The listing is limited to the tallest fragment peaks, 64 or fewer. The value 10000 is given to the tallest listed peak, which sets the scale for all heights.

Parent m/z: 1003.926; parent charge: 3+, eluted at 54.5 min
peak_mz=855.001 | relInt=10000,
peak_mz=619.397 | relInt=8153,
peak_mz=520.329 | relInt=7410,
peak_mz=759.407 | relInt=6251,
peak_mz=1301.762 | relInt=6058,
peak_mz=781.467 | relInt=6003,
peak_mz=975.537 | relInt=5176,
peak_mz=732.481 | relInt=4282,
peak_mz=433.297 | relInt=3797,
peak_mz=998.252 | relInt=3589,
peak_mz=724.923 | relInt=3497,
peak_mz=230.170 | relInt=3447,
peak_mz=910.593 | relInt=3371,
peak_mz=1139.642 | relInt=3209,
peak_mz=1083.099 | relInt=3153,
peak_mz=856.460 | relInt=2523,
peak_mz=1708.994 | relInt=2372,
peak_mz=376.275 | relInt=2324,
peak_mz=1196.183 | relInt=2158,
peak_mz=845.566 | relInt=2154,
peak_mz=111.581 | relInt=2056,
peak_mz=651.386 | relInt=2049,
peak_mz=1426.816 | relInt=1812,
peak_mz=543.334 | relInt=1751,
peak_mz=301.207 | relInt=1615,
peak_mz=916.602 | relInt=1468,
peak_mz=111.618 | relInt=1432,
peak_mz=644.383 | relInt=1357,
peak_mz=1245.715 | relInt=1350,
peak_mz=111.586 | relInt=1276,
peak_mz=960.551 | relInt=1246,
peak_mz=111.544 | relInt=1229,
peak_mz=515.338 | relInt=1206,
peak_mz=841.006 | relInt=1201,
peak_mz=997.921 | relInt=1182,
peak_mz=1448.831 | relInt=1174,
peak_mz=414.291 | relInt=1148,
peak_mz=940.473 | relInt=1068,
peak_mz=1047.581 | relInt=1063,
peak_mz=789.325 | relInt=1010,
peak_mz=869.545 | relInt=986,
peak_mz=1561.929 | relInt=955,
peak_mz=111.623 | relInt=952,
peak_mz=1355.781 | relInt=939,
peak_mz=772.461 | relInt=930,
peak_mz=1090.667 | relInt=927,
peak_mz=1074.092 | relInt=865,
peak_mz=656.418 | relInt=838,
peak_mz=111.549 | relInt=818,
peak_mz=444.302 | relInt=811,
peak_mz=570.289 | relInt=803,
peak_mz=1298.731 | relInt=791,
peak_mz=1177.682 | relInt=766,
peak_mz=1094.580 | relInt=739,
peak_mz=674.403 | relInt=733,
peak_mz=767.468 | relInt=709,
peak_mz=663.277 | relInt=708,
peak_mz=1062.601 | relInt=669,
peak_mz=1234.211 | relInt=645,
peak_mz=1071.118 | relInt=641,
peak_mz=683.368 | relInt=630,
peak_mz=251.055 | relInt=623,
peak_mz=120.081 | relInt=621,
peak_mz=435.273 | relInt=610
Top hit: (+229.16)-ALEIGRPPNVATLFPNSSALIVSGK(+229.16) (prob. 99%)
PTMs: a TMT 6/10/11-plex tag on the N-terminus and a TMT 6/10/11-plex tag on K25
Molecular formula: C131[13C]8H231N33[15N]2O38
Intensity explained: 73%
Cleavages seen: 18 of 24
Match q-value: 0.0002
Precursor neutral mass: 3008.756 Da
Peak annotations: 120.08 [imm(F)], 230.17 [tag ion], 301.21 [b1], 376.28 [y1], 414.29 [b2], 433.30 [y2], 435.27 [b6^2], 515.34 [a3], 520.33 [y3], 543.33 [b3], 570.29 [internal-PNSSAL], 619.40 [y4], 651.39 [y11^2], 656.42 [b4], 674.40 [b11^2], 724.92 [b12^2], 732.48 [y5], 772.46 [b13-H2O^2], 781.47 [b13^2], 845.57 [y6], 855.00 [b14^2], 869.55 [b6], 916.60 [y7], 960.55 [b16^2], 997.92 [prec-H2O^3], 998.25 [prec-NH3^3], 1047.58 [b18^2], 1062.60 [y19-NH3^2], 1071.12 [y19^2], 1074.09 [b19-H2O^2], 1083.10 [b19^2], 1090.67 [y9], 1139.64 [b20^2], 1177.68 [b9], 1196.18 [b21^2], 1234.21 [y22^2], 1245.72 [b22^2], 1298.73 [y23^2], 1301.76 [y11], 1448.83 [b12], 1561.93 [b13], 1708.99 [b14]

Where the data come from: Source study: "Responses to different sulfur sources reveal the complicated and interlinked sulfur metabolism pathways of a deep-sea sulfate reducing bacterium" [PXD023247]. Derived from Oceanidesulfovibrio marinus. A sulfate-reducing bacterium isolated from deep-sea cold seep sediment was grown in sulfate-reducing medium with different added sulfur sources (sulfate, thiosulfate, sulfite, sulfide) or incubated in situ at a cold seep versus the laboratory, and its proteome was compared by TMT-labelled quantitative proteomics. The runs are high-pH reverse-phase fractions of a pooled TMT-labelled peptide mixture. Conditions of this sample: run type: fraction series; strain: CS1; material: cells. Digestion: trypsin. Fragmentation by HCD; spectra measured on Q Exactive Plus.